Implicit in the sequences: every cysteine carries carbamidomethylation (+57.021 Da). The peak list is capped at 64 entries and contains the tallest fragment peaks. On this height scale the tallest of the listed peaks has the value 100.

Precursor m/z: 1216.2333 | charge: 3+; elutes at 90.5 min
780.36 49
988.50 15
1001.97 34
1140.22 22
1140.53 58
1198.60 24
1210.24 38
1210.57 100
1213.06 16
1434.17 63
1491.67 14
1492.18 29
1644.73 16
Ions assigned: 1001.97 (y19^2), 1213.06 (y22^2), 1434.17 (y28^2), 1491.67 (y29^2), 780.36 (b8), 1644.73 (b33^2), 1210.24 (p-H2O^3), 1210.57 (p-NH3^3), 1492.18 (y29^2 M+1)
Match: LDGGKGHN(deam)GGGGVDFFKPHETTNAEGNASSPHNLAR
How sure: about even
Precursor neutral mass: 3645.678 Da

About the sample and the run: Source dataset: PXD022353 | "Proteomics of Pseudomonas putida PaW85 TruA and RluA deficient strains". The sample under study is from Pseudomonas putida KT2440. The sample: strain: PaW85 (KT2440 isogenic); material: whole cells; genotype: wild type; medium: M9 glucose + casamino acids; time: mid-log phase. Protein cleavage by trypsin. The mass spectrometer was LTQ Orbitrap XL.